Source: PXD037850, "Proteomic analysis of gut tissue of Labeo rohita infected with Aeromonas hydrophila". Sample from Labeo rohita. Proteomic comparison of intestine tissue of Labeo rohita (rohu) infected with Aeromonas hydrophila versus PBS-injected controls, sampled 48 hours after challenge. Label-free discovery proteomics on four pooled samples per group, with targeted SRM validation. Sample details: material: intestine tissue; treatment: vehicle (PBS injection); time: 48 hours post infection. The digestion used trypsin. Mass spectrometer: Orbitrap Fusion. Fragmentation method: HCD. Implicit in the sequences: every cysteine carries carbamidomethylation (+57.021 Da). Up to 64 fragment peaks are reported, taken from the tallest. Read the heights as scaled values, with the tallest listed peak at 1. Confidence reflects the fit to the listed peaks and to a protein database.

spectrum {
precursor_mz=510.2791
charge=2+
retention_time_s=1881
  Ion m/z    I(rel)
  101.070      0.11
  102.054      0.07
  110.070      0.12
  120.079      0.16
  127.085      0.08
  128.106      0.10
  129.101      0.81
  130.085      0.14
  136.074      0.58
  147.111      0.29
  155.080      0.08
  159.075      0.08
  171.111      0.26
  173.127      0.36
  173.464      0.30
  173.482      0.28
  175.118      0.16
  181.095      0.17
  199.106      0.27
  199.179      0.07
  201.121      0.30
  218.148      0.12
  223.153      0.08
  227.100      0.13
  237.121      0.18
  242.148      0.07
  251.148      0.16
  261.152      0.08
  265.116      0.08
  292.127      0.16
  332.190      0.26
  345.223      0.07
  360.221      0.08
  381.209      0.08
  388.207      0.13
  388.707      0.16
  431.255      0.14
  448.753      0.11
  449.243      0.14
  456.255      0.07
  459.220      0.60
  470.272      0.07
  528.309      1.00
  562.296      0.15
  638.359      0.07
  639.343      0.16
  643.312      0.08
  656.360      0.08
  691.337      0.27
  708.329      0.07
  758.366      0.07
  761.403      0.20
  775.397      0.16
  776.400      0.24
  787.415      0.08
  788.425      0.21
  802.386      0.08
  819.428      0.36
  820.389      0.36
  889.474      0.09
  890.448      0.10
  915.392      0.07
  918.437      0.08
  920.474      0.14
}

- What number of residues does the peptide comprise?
  10 amino acid residues.

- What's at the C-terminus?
  K, lysine.

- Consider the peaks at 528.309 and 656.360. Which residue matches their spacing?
  It works out to 128.051, which fits glutamine (Q) (residue mass 128.059).

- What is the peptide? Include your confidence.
  VTYQPVAGGK (0.99)

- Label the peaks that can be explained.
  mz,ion
101.070,Imm-Q
129.101,y1-H2O
130.085,y1-NH3
136.074,Imm-Y
147.111,y1
173.127,a2
201.121,b2
261.152,y3
332.190,y4
431.255,y5
528.309,y6
639.343,y7-NH3
656.360,y7
819.428,y8
920.474,y9

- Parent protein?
  Collagen alpha-1(XII) chain (ROHU_016329, A0A498NK49), residues 2799 to 2808; the same sequence is also encoded elsewhere (other genes: 1).

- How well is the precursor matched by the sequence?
  Using the theoretical m/z of 510.2796, one obtains an error of -1.1 ppm.